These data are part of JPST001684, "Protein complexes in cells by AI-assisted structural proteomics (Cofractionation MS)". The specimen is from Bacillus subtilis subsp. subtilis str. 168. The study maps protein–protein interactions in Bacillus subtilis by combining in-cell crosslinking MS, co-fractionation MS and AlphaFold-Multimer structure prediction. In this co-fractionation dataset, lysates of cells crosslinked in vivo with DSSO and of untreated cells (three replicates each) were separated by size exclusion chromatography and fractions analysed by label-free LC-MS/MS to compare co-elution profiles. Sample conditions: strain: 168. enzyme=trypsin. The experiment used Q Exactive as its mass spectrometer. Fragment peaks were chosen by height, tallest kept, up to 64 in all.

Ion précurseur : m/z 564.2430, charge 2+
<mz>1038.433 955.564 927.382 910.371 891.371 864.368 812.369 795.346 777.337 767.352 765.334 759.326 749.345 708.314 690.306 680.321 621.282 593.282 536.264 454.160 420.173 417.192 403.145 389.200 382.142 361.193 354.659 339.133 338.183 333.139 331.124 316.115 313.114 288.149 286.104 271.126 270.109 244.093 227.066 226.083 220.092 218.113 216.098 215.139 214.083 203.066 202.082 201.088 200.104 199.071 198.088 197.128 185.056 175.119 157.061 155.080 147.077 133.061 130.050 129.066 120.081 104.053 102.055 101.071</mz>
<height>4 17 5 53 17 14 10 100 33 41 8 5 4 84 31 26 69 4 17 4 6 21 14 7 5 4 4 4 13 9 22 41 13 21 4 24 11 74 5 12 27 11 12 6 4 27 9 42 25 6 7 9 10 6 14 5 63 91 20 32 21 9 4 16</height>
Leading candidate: MREFGSSN(deam)QA (confidence 0.99)
Chemical formula: C45H70N14O18S | Calculated mass: 1126.4713 Da | Precursor error: +0.1 ppm | Matched intensity: 64% | Taxon: Bacillus subtilis | Observed mass: 1126.471 Da
Assigned peaks: 101.071 -> immonium Q; 102.055 -> immonium E; 104.053 -> immonium M; 120.081 -> immonium F; 185.056 -> internal-SN(deam)-H2O; 200.104 -> y2-H2O; 201.088 -> y2-NH3; 203.066 -> internal-SN(deam); 216.098 -> internal-N(deam)Q-CO; 218.113 -> y2; 244.093 -> internal-N(deam)Q; 288.149 -> b2; 313.114 -> internal-SN(deam)Q-H2O; 316.115 -> y3-NH3; 331.124 -> internal-SN(deam)Q; 333.139 -> y3; 354.659 -> b6^2+; 389.200 -> a3; 403.145 -> y4-NH3; 417.192 -> b3; 420.173 -> y4; 621.282 -> b5; 680.321 -> a6; 690.306 -> b6-H2O; 708.314 -> b6; 767.352 -> a7; 777.337 -> b7-H2O; 795.346 -> b7; 910.371 -> b8; 1038.433 -> b9